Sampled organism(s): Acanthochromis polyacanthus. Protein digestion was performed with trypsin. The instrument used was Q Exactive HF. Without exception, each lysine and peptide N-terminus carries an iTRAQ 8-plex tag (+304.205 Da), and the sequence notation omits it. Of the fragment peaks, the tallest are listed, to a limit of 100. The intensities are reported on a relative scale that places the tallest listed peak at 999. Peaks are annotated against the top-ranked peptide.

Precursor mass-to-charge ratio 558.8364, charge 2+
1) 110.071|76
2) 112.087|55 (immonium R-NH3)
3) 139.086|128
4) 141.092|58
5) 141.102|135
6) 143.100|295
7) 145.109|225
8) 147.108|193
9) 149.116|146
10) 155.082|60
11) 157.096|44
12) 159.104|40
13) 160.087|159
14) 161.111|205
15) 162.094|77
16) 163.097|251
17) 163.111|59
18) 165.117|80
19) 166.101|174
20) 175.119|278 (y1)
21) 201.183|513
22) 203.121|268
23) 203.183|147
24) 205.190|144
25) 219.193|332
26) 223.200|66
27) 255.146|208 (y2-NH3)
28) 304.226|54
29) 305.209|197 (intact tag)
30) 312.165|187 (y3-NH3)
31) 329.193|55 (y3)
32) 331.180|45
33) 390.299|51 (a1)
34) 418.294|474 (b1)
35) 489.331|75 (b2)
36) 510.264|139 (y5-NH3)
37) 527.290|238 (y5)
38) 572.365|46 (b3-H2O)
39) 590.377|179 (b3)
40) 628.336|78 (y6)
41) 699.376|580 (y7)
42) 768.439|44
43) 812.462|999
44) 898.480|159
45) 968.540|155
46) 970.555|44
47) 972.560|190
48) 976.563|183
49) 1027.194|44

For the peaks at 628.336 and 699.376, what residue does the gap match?
The interval measures 71.040 and matches alanine (A), residue mass 71.037.

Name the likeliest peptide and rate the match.
LATPTGPR 99%

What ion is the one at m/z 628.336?
At m/z 628.336: y6, corresponding to the last 6 residues (TPTGPR), charge 1+.

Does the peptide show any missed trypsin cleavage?
None present.

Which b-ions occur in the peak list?
b1, b2 and b3.